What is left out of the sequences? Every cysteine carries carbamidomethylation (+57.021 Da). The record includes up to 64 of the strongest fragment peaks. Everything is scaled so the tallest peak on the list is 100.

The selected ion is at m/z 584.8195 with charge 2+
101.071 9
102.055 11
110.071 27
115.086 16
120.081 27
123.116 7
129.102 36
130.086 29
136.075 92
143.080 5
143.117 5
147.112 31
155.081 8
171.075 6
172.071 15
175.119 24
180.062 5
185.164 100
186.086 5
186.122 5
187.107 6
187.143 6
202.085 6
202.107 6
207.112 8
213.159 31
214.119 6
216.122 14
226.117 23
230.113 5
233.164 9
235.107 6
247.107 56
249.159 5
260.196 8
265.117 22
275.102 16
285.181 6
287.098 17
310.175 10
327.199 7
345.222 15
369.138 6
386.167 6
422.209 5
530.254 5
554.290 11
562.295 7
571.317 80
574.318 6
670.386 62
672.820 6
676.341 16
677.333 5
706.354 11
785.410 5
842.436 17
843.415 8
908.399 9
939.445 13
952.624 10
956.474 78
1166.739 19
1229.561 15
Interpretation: IVNGDVPEGLR (confident)
Modifications: none; Molecular formula: C50H85N15O17; Calculated monoisotopic mass: 1167.6248 Da; Precursor error: -0.3 ppm; Explained intensity: 42%; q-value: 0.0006
Annotated peaks:
ion	m/z
a2	185.164
y5	571.317
y9	956.474
y6	670.386
b2	213.159
y1	175.119
NGD internal	287.098
y8	842.436
y3	345.222
y9-NH3	939.445
y5-NH3	554.290
imm E	102.055
b3-NH3	310.175
b3	327.199
VNGD internal	386.167
y7	785.410

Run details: For digestion, trypsin was used. The spectra were recorded on Q Exactive. Charge deconvolution was applied to those fragments whose charge was readable.